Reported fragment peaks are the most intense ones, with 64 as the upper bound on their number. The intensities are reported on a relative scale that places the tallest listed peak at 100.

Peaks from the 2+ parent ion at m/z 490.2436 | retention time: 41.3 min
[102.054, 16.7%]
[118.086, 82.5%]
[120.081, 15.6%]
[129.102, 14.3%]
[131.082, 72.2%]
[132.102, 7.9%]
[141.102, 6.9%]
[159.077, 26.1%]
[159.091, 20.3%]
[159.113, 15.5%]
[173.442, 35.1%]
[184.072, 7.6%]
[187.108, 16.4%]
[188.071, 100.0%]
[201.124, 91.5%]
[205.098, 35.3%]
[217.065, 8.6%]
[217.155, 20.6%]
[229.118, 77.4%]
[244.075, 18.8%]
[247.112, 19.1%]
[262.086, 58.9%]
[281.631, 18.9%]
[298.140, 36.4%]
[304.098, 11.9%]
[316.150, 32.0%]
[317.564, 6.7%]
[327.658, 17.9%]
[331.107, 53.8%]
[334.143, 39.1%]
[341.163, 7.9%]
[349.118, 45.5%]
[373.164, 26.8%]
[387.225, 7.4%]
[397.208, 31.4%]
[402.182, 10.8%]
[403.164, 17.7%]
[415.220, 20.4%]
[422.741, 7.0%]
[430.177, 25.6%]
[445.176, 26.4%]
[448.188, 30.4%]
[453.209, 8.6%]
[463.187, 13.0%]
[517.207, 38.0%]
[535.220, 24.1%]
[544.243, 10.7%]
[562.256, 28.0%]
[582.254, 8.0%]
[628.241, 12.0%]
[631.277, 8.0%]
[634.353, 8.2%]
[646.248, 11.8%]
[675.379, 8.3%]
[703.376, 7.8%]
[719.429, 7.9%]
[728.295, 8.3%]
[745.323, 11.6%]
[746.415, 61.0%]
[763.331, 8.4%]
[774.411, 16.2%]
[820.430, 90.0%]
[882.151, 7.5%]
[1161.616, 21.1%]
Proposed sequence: VESVM(ox)NSVV (0.99)
Modified residues: oxidation on M5 | Precursor mass error: +3.5 ppm | Backbone bonds with an ion: 6 of 8 | From protein: Eukaryotic translation initiation factor 3 subunit M (EIF3M, Q7L2H7) | Position in protein: 60-68 | Taxon: Homo sapiens | Order not fixed by the main ion series: V1-E2, N6-S7
Ions assigned: 201.124 -> a2 | 118.086 -> y1 | 229.118 -> b2 | 331.107 -> M(ox)NS-H2O internal | 349.118 -> M(ox)NS internal | 334.143 -> SVM(ox) internal | 298.140 -> b3-H2O | 316.150 -> b3 | 397.208 -> b4-H2O | 448.188 -> SVM(ox)N internal | 562.256 -> b5 | 217.155 -> y2 | 415.220 -> b4 | 102.054 -> imm(E) | 463.187 -> ESVM(ox) internal | 745.323 -> b7-H2O | 544.243 -> b5-H2O | 763.331 -> b7 | 387.225 -> a4

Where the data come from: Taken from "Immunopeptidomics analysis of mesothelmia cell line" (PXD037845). The specimen is from Homo sapiens. No protease was used to prepare these peptides. The instrument in this experiment was Orbitrap Fusion.